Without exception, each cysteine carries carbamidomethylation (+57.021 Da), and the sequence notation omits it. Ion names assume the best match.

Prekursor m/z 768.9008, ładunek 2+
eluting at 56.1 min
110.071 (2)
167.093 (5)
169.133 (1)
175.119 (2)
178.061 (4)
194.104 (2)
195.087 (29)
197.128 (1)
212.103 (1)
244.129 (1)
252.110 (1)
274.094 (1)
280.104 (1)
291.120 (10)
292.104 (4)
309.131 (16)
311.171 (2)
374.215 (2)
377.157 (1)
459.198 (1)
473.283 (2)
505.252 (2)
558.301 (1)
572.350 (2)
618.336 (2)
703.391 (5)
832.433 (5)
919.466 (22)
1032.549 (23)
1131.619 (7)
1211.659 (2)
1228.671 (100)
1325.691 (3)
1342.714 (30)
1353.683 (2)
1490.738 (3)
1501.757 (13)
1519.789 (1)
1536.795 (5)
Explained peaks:
110.071 → immonium H
167.093 → a2
169.133 → int PV-CO
175.119 → y1
195.087 → b2
197.128 → int PV
212.103 → int NP
252.110 → int HN
291.120 → b3-H2O
292.104 → b3-NH3
309.131 → b3
311.171 → int NPV
374.215 → y4
473.283 → y5
505.252 → b5
572.350 → y6
618.336 → b6
703.391 → y7
832.433 → y8
919.466 → y9
1032.549 → y10
1131.619 → y11
1228.671 → y12
1325.691 → y13-NH3
1342.714 → y13
1536.795 → parent
Call: GHNPVLSEMVVGAAR [99%]
PTMs: none
Chemical formula: C65H109N21O20S
Precursor error: -0.5 ppm
Bond coverage: 11 of 14
Termini: one end was not made by the enzyme
Residues the ladder does not order: G1-H2, G12-A14

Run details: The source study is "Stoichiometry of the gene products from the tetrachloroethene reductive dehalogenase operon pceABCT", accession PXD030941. Protease: trypsin. MS instrument: Orbitrap Exploris 480.